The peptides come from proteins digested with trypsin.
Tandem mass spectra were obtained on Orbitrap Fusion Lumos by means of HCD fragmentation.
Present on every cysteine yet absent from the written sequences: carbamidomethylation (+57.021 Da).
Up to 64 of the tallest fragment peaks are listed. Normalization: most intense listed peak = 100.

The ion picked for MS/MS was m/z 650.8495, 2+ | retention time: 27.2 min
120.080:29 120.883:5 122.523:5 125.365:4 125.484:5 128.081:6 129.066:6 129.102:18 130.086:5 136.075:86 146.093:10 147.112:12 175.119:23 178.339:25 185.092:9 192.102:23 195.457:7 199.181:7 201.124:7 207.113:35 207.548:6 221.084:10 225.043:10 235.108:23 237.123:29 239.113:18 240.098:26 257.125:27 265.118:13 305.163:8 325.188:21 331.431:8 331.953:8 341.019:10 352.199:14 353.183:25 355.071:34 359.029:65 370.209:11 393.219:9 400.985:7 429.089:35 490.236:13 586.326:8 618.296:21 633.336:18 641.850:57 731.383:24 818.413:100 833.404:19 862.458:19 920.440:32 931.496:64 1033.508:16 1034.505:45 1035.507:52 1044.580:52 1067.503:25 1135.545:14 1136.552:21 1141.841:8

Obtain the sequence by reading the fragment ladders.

The precursor sits at m/z 650.8495 with charge 2+, so the neutral mass is 1299.684 Da.

y series (read from the C-terminus; start 19.018, water plus a proton):
y1 175.119: +156.101 = R
y ion 490.236: +315.117 = a mass that would fit E + W
y ion 618.296: +128.060 = Q
y ion 731.383: +113.087 = L/I
y ion 818.413: +87.030 = S
y ion 931.496: +113.083 = L/I
y ion 1044.580: +113.084 = L/I
Whole peptide (MH+) minus the last y ion: 256.11 = maybe Q + Q

b ladder as read from the N-terminus, with a proton (1.007) as the base:
b2 257.125: +256.118 = maybe Q + Q
b3 370.209: +113.084 = L/I

The steps fix [256.118 Da]LLSLQ[315.117 Da]R, where a mass stands for residues that they leave open. L is written for L/I.

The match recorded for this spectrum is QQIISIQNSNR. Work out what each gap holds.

The gap of 256.118 is QQ, calculated 256.117.
The gap of 315.117 is NSN, calculated 315.118.
Whole peptide: calculated 1299.690 Da, measured 1299.684.

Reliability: almost certain, 99%
Explained peaks: 175.119 y1; 239.113 b2-H2O; 240.098 b2-NH3; 257.125 b2; 352.199 b3-H2O; 353.183 b3-NH3; 370.209 b3; 490.236 y4; 618.296 y5; 641.850 parent-H2O++; 731.383 y6; 818.413 y7; 931.496 y8; 1044.580 y9